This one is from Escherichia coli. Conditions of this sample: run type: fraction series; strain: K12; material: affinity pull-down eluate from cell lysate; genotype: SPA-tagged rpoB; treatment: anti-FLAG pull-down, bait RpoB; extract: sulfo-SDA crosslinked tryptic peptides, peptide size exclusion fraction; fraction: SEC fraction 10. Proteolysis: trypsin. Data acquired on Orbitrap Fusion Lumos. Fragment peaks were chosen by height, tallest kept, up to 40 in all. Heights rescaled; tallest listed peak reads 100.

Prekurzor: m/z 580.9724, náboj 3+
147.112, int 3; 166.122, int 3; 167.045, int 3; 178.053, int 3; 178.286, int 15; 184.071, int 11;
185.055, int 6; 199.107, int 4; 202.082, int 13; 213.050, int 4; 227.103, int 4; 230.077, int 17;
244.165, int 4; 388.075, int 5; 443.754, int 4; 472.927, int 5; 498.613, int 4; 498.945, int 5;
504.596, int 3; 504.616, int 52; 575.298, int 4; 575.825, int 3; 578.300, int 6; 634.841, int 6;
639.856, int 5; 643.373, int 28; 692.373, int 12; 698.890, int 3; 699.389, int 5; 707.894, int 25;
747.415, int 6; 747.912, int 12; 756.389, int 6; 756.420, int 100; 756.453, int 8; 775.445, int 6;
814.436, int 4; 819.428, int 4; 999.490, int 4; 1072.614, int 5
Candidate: NDPEGRPTVFDRLPK, 99%
Modified residues: none; Chemical formula: C76H121N23O24; Monoisotopic mass: 1739.8955 Da; Precursor mass error: -0.1 ppm; Bonds covered: 7 of 14; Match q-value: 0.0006; Observed mass: 1739.895 Da; Stretches of unproven order: N1-D2, G5-R6, P7-V9, F10-L13
Explained peaks: y13++ = 756.420 | y13+++ = 504.616 | y11++ = 643.373 | y12++ = 707.894 | b2 = 230.077 | a2 = 202.082 | y13-NH3++ = 747.912 | y6 = 775.445 | y13-H2O++ = 747.415 | y9 = 1072.614 | int(PT) = 199.107 | y2 = 244.165 | precursor-NH3+++ = 575.298 | b2-NH3 = 213.050 | int(PE) = 227.103 | y1 = 147.112 | y12-H2O++ = 698.890